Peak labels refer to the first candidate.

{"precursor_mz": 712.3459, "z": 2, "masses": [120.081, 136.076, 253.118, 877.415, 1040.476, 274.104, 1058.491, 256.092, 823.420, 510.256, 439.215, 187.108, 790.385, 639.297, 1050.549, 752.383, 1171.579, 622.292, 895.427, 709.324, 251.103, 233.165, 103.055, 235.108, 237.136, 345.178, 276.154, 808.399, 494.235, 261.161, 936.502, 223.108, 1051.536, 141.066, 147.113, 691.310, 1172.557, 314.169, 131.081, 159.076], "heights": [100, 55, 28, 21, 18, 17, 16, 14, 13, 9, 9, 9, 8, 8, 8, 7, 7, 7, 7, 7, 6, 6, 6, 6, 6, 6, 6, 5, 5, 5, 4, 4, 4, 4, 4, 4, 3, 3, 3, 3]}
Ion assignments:
m/z 253.12: y2
m/z 237.14: b2
m/z 494.24: b4
m/z 622.29: b5
m/z 709.32: b6
m/z 808.40: b7
m/z 895.43: b8
m/z 1058.49: b9
m/z 1171.58: b10
m/z 235.11: y2-H2O
m/z 691.31: b6-H2O
m/z 790.39: b7-H2O
m/z 877.42: b8-H2O
m/z 439.22: b8-H2O++
m/z 1040.48: b9-H2O
m/z 187.11: internal SV
m/z 223.11: internal SY-CO
m/z 233.17: internal LF-CO
m/z 251.10: internal SY
m/z 261.16: internal LF
m/z 120.08: imm(F)
m/z 136.08: imm(Y)
Best match: VHEQQSVSYLFS
Estimated confidence: 99%
Modified residues: none | Explained intensity: 73% | Backbone bonds with an ion: 8 of 11 | Protein match: Ribose-phosphate pyrophosphokinase (prs, P14193) | Position in protein: 306-317 | Organism: Bacillus subtilis | Neutral mass: 1422.677 Da | Order not fixed by the main ion series: V1-H2, E3-Q4, F11-S12

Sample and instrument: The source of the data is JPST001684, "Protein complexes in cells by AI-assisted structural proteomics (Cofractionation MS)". The sample comes from Bacillus subtilis subsp. subtilis str. 168. Recorded for this sample: strain: 168. The enzyme used for digestion was trypsin. MS used: Q Exactive.